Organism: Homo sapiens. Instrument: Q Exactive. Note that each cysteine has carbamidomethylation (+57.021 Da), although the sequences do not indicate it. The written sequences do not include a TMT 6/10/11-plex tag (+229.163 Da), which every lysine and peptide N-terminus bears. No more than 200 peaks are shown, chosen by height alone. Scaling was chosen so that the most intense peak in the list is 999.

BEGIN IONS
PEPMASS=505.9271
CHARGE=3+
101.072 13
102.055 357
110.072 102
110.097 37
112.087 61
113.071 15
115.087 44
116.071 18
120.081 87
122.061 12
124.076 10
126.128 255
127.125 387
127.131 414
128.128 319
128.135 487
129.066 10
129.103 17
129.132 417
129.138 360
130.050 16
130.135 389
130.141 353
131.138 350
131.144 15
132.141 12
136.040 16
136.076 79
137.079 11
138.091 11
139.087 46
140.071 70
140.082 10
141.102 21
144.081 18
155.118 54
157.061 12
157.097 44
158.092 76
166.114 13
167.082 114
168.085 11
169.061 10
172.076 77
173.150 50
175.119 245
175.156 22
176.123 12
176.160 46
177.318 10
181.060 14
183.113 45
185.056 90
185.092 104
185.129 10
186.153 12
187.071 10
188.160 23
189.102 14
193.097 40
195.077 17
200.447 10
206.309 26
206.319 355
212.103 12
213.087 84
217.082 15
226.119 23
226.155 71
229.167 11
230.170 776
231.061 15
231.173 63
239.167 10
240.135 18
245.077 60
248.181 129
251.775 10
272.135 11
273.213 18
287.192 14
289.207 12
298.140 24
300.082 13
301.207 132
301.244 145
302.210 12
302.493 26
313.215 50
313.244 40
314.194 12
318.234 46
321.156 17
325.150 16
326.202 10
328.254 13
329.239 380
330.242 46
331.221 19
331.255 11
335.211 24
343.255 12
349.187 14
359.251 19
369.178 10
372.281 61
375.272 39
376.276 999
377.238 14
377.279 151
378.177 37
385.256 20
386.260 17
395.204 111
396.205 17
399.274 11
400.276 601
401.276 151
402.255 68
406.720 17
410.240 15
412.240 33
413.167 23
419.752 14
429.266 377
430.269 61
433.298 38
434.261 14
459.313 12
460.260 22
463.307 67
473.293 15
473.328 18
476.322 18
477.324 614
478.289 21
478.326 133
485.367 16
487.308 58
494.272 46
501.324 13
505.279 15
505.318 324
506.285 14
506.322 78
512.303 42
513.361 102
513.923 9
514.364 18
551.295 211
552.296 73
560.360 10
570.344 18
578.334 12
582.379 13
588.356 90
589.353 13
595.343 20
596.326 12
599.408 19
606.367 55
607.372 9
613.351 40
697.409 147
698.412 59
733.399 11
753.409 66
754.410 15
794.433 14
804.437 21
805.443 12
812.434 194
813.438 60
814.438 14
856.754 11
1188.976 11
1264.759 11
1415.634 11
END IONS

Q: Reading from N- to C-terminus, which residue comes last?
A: Lysine (K)

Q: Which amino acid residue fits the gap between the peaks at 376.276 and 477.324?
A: Difference 101.048, in line with threonine (T) (residue mass 101.048).

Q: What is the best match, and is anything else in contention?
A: VALS(+79.97)DDETK
ID confidence: 0.99

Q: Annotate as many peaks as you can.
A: {"102.055": "immonium E", "126.128": "reporter", "127.125": "reporter", "127.131": "reporter", "128.128": "reporter", "128.135": "reporter", "129.132": "reporter", "129.138": "reporter", "130.135": "reporter", "130.141": "reporter", "131.138": "reporter", "131.144": "reporter", "132.141": "reporter iso1", "230.170": "tag ion", "231.173": "tag ion iso1", "239.167": "y2++", "301.244": "a1", "329.239": "b1", "330.242": "b1 iso1", "359.251": "y1-NH3", "372.281": "a2", "376.276": "y1", "377.279": "y1 iso1", "400.276": "b2", "401.276": "b2 iso1", "459.313": "y2-H2O", "477.324": "y2", "478.326": "y2 iso1", "485.367": "a3", "513.361": "b3", "514.364": "b3 iso1", "582.379": "b4-H3PO4", "588.356": "y3-H2O", "589.353": "y3-H2O iso1", "606.367": "y3", "607.372": "y3 iso1", "697.409": "b5-H3PO4", "698.412": "b5-H3PO4 iso1", "812.434": "b6-H3PO4", "813.438": "b6-H3PO4 iso1", "814.438": "b6-H3PO4 iso2"}

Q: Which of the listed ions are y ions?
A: y1, y2 and y3.

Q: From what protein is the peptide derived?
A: DNA polymerase delta subunit 3 (POLD3, Q15054), residues 304 to 312.